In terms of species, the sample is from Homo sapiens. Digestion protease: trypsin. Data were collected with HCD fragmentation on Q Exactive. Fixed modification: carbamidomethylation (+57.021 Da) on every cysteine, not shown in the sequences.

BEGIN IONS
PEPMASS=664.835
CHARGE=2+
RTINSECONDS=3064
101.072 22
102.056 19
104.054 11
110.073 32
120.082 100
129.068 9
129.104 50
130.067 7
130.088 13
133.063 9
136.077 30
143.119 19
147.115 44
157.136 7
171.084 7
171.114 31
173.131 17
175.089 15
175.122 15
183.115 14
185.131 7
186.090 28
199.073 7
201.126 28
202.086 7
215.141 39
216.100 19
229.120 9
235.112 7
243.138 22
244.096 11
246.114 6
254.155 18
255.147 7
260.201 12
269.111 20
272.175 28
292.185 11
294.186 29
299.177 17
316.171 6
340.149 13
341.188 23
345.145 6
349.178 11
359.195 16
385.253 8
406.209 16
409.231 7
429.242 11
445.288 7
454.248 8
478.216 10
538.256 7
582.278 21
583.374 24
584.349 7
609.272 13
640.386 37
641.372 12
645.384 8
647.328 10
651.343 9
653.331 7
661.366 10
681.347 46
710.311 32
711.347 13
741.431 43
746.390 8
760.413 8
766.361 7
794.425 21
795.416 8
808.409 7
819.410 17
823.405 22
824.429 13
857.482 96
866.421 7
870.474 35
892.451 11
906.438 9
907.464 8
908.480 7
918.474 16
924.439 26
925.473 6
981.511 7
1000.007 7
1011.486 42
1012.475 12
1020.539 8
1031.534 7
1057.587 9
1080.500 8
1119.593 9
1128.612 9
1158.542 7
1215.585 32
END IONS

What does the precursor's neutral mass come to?
1327.655 Da. Working: subtract the proton mass 1.00728 from the m/z, then multiply by 2.

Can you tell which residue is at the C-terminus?
Lysine, i.e. K.

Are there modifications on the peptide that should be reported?
No modification to report.

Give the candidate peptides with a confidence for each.
IGFSTLTMESDK
Match confidence: 99%

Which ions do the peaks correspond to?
[(147.115, "y1"), (349.178, "y3"), (478.216, "y4"), (609.272, "y5"), (710.311, "y6"), (823.405, "y7"), (924.439, "y8"), (1011.486, "y9"), (1158.542, "y10"), (1215.585, "y11"), (171.114, "b2"), (129.104, "y1-H2O"), (130.088, "y1-NH3"), (906.438, "y8-H2O"), (143.119, "a2"), (102.056, "immonium E"), (104.054, "immonium M"), (120.082, "immonium F")]

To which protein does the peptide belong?
Clathrin heavy chain 2 (CLTCL1, P53675), residues 25 to 36 (not unique: other genes encoding it, 1).

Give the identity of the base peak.
Peak m/z 120.082 -> immonium F: the immonium ion of phenylalanine.

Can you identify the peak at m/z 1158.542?
Ion y10 is the peak at m/z 1158.542: the last 10 residues (FSTLTMESDK), charge 1+.